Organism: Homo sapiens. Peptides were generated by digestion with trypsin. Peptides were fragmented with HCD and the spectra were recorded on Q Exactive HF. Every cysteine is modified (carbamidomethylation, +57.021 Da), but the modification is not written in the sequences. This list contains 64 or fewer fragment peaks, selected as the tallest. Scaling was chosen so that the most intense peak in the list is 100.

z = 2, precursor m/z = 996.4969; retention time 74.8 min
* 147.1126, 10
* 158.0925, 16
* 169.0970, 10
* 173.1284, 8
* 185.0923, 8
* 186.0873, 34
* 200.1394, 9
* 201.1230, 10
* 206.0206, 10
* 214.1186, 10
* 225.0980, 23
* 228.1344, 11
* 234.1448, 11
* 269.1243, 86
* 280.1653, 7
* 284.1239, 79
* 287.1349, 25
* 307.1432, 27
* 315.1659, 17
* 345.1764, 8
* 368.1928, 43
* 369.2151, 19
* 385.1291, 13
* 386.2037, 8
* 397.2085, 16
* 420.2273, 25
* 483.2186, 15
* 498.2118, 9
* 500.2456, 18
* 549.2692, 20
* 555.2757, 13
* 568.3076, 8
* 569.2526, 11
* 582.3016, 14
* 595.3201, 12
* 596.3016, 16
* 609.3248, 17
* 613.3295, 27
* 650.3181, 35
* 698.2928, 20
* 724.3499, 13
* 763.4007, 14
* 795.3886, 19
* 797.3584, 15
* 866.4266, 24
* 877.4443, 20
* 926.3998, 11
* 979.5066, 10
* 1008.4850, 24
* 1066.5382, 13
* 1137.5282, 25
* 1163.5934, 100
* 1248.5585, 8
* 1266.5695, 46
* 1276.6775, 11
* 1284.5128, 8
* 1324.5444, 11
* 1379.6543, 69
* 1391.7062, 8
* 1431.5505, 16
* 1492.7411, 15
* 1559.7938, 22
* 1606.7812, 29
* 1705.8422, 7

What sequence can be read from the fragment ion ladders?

Neutral precursor mass: 1990.979 Da, from m/z 996.4969 at charge 2+.

y ions, from the C-terminus, starting at water plus a proton (19.018):
y1 147.1126: +128.0948 = K
y2 307.1432: +160.0306 = C(+57.02)
y3 420.2273: +113.0841 = L/I
y4 549.2692: +129.0419 = E
y5 650.3181: +101.0489 = T
y6 763.4007: +113.0826 = L/I
y7 877.4443: +114.0436 = N
y8 1008.4850: +131.0407 = M
y9 1137.5282: +129.0432 = E
y10 1266.5695: +129.0413 = E
y11 1379.6543: +113.0848 = L/I
y12 1492.7411: +113.0868 = L/I
y13 1606.7812: +114.0401 = N
y14 1705.8422: +99.0610 = V
Going from the last y ion to the whole peptide (MH+): 286.14 = unidentified residues

b ions, from the N-terminus, starting at a proton (1.007):
b2 186.0873: +185.0800 = a gap that may be A + N, or G + Q (this step gives no order)
b3 287.1349: +101.0476 = T
b4 386.2037: +99.0688 = V
b5 500.2456: +114.0419 = N
b6 613.3295: +113.0839 = L/I

Reading, N- to C-terminus: [gap 185.0800]TVNLLEEMNLTELCK (unresolved stretches are given as masses). Mass does not tell L from I, so L stands for either.

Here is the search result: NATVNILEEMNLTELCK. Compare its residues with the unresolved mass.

185.0800 Da is NA, whose residues add up to 185.080.
Calculated mass 1990.970 Da; observed 1990.979 Da.

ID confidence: confident, 99%
What each peak is:
147.1126: y1 +K
307.1432: y2 +C
420.2273: y3 +L
549.2692: y4 +E
650.3181: y5 +T
763.4007: y6 +L
877.4443: y7 +N
1008.4850: y8 +M
1137.5282: y9 +E
1266.5695: y10 +E
1379.6543: y11 +L
1492.7411: y12 +I
1606.7812: y13 +N
1705.8422: y14 +V
186.0873: b2 +NA
287.1349: b3 +T
386.2037: b4 +V
500.2456: b5 +N
613.3295: b6 +I
1248.5585: y10-H2O
269.1243: b3-H2O
368.1928: b4-H2O
483.2186: b5-NH3
595.3201: b6-H2O
596.3016: b6-NH3
158.0925: a2
173.1284: int TV-CO
200.1394: int NI-CO
201.1230: int TV
214.1186: int VN
228.1344: int NI
315.1659: int TVN
Likely interfering peptide: SHCIAEVENDEM(+15.99)PADLPSLAADFVESK (3+, m/z 997.45): b2 225.0980, y2 234.1448, b3 385.1291, b4 498.2118, b5 569.2526, y5 609.3248, b6 698.2928, y6 724.3499, y7 795.3886, b7 797.3584, y8 866.4266, b8 926.3998, y9 979.5066, y10 1066.5382, y11 1163.5934, y12 1276.6775, b11 1284.5128, y13 1391.7062, b12 1431.5505, y15 1559.7938